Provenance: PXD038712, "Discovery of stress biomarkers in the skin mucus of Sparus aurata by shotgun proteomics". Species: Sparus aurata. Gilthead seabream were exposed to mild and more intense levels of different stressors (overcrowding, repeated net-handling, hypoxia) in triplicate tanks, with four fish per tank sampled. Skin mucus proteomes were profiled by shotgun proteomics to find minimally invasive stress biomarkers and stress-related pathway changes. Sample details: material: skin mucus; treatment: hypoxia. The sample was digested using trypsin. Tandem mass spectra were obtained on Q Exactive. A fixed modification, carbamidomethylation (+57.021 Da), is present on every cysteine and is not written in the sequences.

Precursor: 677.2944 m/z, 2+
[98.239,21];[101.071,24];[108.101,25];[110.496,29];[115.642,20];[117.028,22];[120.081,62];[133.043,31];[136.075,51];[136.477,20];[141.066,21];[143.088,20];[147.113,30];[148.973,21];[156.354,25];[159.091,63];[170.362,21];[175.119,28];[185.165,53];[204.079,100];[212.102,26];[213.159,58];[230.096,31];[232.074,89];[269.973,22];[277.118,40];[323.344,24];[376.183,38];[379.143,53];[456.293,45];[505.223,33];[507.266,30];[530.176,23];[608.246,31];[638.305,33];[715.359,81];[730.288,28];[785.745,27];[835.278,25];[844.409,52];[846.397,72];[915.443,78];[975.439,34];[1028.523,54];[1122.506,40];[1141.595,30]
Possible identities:
1) CAFEMPLENDK (99%)
Mods: only the fixed ones | Elemental formula: C57H88N14O20S2 | Cleavages seen: 7 of 10 | Protein's organism: Sparus aurata | Neutral mass: 1352.574 Da | Order not fixed by the main ion series: C1-A2, P6-L7, N9-D10
Marked peaks: y(1) at 147.11 | y(3) at 376.18 | y(4) at 505.22 | y(6) at 715.36 | y(7) at 846.40 | y(8) at 975.44 | y(9) at 1122.51 | b(2) at 232.07 | b(3) at 379.14 | a(1) at 133.04 | a(2) at 204.08 | imm. F at 120.08
Probably co-isolated: LVILANNCPALR/2 at m/z 677.39, with y(1) at 175.12 | b(2) at 213.16 | y(4) at 456.29 | y(7) at 844.41 | y(8) at 915.44 | y(9) at 1028.52